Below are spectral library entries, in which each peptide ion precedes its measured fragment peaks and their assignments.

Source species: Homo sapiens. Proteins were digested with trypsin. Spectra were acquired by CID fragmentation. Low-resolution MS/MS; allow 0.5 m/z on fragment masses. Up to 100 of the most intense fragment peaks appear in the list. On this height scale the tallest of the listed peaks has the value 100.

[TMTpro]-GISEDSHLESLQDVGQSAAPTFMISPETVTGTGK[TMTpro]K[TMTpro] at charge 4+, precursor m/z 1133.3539
451.4	7	y(1)
501.9	4	?
515.8	4	b(7)²⁺
637.1	12	b(9)²⁺
671.6	9	?
680.5	7	b(10)²⁺
728.1	14	?
728.9	5	?
792.2	6	?
801.2	15	b(12)²⁺
802.1	5	?
806.6	12	b(5)
807.5	5	b(5) 13C
813.8	21	y(10)²⁺
814.6	5	?
849.8	5	?
857.3	26	y(11)²⁺
858.4	36	b(13)²⁺
859.2	52	?
893.8	8	?
894.5	5	?
908.3	52	b(14)²⁺
909.1	14	?
913.9	16	y(12)²⁺
936.8	14	b(15)²⁺
937.7	7	?
945.8	7	?
979.4	16	y(13)²⁺
986.8	5	?
1000.9	45	b(16)²⁺
1001.7	14	?
1030.5	8	b(7)
1035.4	16	?
1036.3	9	?
1044.3	28	b(17)²⁺
1045.2	17	?
1052.9	7	?
1053.8	4	?
1062.3	6	?
1070.9	47	?
1071.8	23	?
1079.9	27	b(18)²⁺
1080.7	17	?
1089.5	5	?
1093.2	5	?
1098.8	6	y(5)
1099.9	5	y(5) 13C
1102.6	5	?
1103.6	7	?
1104.5	5	?
1106.4	10	b(19)-H2O²⁺ or b(19)-NH3²⁺
1107.4	9	?
1115.5	73	b(19)²⁺
1116.3	32	?
1143.7	10	b(8)
1152.1	100	y(16)²⁺
1153.0	56	?
1187.5	51	y(17)²⁺
1188.4	38	?
1189.4	5	?
1199.9	15	y(6)
1200.9	9	y(6) 13C
1205.9	5	?
1214.1	5	?
1223.1	35	y(18)²⁺
1224.0	20	?
1242.9	8	?
1266.6	34	y(19)²⁺
1267.3	18	?
1268.0	5	?
1272.8	8	b(9)
1288.4	4	?
1322.6	7	?
1330.9	10	?
1331.6	6	?
1350.0	5	?
1351.0	6	?
1352.9	4	?
1354.0	12	?
1359.2	57	y(21)²⁺
1360.0	35	?
1361.2	10	?
1409.0	21	?
1410.1	12	?
1411.1	7	?
1445.0	7	?
1452.4	4	?
1453.7	7	?
1454.6	6	?
1457.8	5	?
1459.5	9	?
1460.3	6	?
1466.3	16	?
1467.0	9	?
1530.7	6	?
1626.2	16	y(10)
1627.1	10	y(10) 13C
1628.0	5	?
1713.2	12	y(11)
1714.2	8	y(11) 13C
Confidence: almost certain, 99%

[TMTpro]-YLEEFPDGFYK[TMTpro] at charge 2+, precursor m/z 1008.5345
451.5	24	y(1)
452.4	8	y(1) 13C
468.4	16	b(1)
581.6	15	b(2)
614.5	19	y(2)
664.5	29	?
710.6	28	b(3)
751.4	7	?
761.7	8	y(3)
774.8	7	?
777.6	11	?
780.5	7	?
806.5	7	?
817.6	8	?
818.7	100	y(4)
819.9	7	?
839.7	54	b(4)
856.8	8	?
890.4	12	?
893.9	8	?
899.8	13	?
912.0	9	?
920.4	8	?
930.5	13	?
933.5	7	?
940.3	8	?
944.8	12	?
950.0	19	?
956.5	16	?
957.8	8	?
958.9	30	?
963.3	19	?
965.3	10	?
966.1	10	?
968.7	7	b(5)-H2O
970.4	26	?
971.2	8	?
973.4	7	?
975.9	12	?
977.7	7	?
978.7	12	?
980.8	14	?
981.6	41	?
982.7	8	?
985.8	9	?
986.7	81	b(5)
987.7	34	b(5) 13C
988.6	10	?
990.7	15	?
992.7	19	?
997.4	16	?
999.7	10	prec-H2O²⁺
1030.8	66	y(6)
1031.7	10	y(6) 13C
1039.5	7	?
1065.6	13	?
1066.5	14	?
1084.6	8	?
1086.9	8	?
1104.4	12	?
1115.8	8	?
1117.0	8	?
1128.8	8	?
1133.6	8	?
1138.4	7	?
1139.6	8	?
1147.9	11	?
1163.7	7	?
1169.2	8	?
1171.9	10	?
1177.9	31	y(7)
1180.6	48	?
1181.4	8	?
1198.9	66	b(7)
1200.0	8	b(7) 13C
1212.9	7	?
1241.9	15	?
1243.0	21	?
1243.9	18	?
1255.9	9	b(8)
1293.1	10	?
1294.2	17	?
1295.2	9	?
1296.0	7	?
1302.0	8	?
1307.0	20	y(8)
1317.6	8	?
1342.9	7	?
1403.0	16	b(9)
1432.3	7	?
1436.0	17	y(9)
1549.2	19	y(10)
1566.1	8	b(10)
1855.1	15	?
1856.2	18	?
1857.2	7	?
1859.3	8	?
1860.3	9	?
1861.3	23	?
1862.3	12	?
Confidence: almost certain, 99%